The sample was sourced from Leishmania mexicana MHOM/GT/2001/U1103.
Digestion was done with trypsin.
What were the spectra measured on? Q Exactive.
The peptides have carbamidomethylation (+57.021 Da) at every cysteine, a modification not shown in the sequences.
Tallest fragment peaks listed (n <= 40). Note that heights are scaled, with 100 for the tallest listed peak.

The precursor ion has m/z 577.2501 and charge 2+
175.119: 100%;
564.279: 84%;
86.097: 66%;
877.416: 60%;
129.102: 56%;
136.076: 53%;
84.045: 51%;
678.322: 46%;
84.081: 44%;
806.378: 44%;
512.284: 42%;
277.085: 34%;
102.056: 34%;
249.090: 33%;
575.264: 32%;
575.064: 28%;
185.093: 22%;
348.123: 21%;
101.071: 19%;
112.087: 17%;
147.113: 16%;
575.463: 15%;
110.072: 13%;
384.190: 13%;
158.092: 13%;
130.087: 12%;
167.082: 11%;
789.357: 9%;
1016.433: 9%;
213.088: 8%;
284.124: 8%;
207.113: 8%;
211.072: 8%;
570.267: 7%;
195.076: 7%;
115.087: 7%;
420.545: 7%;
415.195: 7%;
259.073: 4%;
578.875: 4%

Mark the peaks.
175.119 is y1, 564.279 is y4, 678.322 is y5, 806.378 is y6, 877.416 is y7, 277.085 is b2, 348.123 is b3, 158.092 is y1-NH3, 789.357 is y6-NH3, 213.088 is b2-CH4SO, 259.073 is b2-H2O, 284.124 is b3-CH4SO, 249.090 is a2, 84.045 is imm. E-H2O, 101.071 is imm. Q, 102.056 is imm. E, 112.087 is imm. R-NH3, 136.076 is imm. Y

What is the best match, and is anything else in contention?
M(ox)EAQNPYER
ID confidence: 99%
Close rivals: nothing close

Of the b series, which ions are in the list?
b2 and b3.

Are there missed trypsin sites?
It has none.

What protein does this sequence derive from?
Eukaryotic translation initiation factor 3 subunit 8 (LMXM_36_6980, E9AUD5), residues 527 to 535.

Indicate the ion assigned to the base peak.
The peak at m/z 175.119 is the ion y1, which here means the last residue (R), charge 1+.